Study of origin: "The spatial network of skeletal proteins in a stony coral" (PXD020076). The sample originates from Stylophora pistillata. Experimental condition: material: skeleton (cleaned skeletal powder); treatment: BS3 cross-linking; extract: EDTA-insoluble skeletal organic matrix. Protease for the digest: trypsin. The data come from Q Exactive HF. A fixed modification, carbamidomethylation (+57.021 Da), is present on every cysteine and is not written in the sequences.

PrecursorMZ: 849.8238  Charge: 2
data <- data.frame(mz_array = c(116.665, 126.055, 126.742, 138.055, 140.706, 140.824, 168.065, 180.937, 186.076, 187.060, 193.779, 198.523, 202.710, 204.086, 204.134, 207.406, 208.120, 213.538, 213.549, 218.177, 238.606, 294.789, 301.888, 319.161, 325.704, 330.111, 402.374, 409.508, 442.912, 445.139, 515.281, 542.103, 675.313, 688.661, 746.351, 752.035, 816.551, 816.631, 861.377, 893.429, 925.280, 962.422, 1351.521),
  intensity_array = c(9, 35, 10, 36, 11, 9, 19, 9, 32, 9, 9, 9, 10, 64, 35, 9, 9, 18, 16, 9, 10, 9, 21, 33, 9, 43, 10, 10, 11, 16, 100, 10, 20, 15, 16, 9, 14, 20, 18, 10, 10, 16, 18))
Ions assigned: 204.134 is y2+ | 319.161 is y3+ | 330.111 is b3-H2O+ | 445.139 is b4-H2O+ | 515.281 is y5+ | 675.313 is y6+ | 746.351 is y7+ | 861.377 is y8+ | 962.422 is y9+ | 1351.521 is y12+
Peptide candidates:
#1 EAM(+15.99)DCNTN(+0.98)ACPVDGK - 99%
Modified residues: oxidation on M3 and deamidation on N8
Calculated mass: 1697.6331 Da
Share of listed intensity explained: 39%
Cleavages seen: 8 of 14
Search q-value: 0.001
Organism: Stylophora pistillata
Order not shown by the fragments: E1-M3, D4-N6, P11-V12, G14-K15